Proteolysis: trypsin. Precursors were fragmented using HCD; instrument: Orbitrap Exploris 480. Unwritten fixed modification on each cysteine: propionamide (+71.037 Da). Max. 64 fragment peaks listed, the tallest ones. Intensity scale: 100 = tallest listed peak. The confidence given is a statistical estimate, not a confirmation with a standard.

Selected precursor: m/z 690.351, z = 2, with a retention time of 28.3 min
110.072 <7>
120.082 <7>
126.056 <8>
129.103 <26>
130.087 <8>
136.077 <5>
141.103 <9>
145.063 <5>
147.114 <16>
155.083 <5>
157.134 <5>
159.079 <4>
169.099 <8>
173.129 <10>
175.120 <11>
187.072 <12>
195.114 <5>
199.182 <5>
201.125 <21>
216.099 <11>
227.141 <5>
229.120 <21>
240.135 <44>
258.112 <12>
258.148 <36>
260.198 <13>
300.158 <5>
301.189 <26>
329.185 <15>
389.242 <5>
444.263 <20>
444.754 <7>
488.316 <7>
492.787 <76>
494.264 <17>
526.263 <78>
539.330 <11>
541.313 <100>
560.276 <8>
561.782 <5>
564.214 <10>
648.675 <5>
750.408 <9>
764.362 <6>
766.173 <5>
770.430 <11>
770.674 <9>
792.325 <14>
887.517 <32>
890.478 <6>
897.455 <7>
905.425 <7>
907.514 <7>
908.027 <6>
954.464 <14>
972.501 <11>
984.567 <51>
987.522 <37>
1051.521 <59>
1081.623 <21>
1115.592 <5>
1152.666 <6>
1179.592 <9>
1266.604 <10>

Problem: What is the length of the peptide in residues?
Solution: Number of residues: 13.

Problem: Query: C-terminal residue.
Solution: Lysine, symbol K.

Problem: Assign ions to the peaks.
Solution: 147.11 (y1 +K); 260.20 (y2 +I); 389.24 (y3 +Q[Deamidated]); 488.32 (y4 +V); 750.41 (y6 +FD); 897.46 (y7 +M[Oxidation]); 954.46 (y8 +G); 1051.52 (y9 +P); 526.26 (y9^2); 561.78 (y10^2 +A); 1179.59 (y11 +G); 1266.60 (y12 +S); 201.13 (b2 +IS); 258.15 (b3 +G); 329.19 (b4 +A); 129.10 (y1-H2O); 130.09 (y1-NH3); 987.52 (y9-CH4SO); 494.26 (y9-CH4SO^2); 240.14 (b3-H2O); 173.13 (a2); 301.19 (a4); 216.10 (int(SGA)); 564.21 (int(PGM[Oxidation]FD)); 120.08 (immonium F)

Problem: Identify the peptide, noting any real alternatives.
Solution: ISGAPGM[Oxidation]FDVQ[Deamidated]IK
Match confidence: 98%

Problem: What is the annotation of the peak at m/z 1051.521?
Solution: m/z 1051.521 is labelled y9, which refers to the last 9 residues (PGMFDVQIK), charge 1+.

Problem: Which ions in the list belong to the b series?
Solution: b2, b3 and b4.